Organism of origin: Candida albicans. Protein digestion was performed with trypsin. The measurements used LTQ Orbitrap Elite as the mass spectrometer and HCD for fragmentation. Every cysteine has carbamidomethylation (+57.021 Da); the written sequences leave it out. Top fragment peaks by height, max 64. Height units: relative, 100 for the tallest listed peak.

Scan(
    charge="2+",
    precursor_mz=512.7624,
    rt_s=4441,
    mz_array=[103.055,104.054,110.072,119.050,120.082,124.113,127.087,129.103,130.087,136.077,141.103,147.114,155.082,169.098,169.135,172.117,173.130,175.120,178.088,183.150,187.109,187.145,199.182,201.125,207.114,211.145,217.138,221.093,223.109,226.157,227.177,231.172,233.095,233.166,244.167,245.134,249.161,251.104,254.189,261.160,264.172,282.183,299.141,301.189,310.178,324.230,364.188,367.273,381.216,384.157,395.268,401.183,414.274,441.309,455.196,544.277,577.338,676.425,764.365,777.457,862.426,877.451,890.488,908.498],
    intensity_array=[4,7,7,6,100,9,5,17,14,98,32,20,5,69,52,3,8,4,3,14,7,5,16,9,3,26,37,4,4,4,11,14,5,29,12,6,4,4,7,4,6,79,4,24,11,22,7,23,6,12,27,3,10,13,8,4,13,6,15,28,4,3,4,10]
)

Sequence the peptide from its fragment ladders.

Converting the precursor at m/z 512.7624 (2+) to neutral mass gives 1023.510 Da.

y ions: C-terminus first, starting mass water plus a proton (19.018):
y1 147.114: +128.096 = K
y2 310.178: +163.064 = Y
y3 381.216: +71.038 = A
y4 544.277: +163.061 = Y
y6 764.365: +220.088 = tentatively G + Y, order unknown
y7 877.451: +113.086 = L/I
Going from the last y ion to the whole peptide (MH+): 147.07 = F

The steps fix FL{220.088}YAYK, where a mass stands for residues that they leave open. Leu and Ile weigh the same, so both are written L.

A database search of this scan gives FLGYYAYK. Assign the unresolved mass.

GY accounts for the 220.088 gap (calc. 220.085).
Total: 1023.507 Da calculated, 1023.510 Da from the precursor.

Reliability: very high
Identified fragments: 120.082 = immonium F; 136.077 = immonium Y; 233.166 = a2; 147.114 = y1; 129.103 = y1-H2O; 764.365 = y6; 130.087 = y1-NH3; 384.157 = internal GYY; 310.178 = y2; 455.196 = internal GYYA; 364.188 = y3-NH3; 381.216 = y3; 261.160 = b2; 544.277 = y4; 877.451 = y7
Probable second peptide in the scan: IMTVYLGPK [z=2] - 244.167 = y2; 245.134 = b2; 301.189 = y3; 414.274 = y4; 577.338 = y5; 777.457 = y7; 908.498 = y8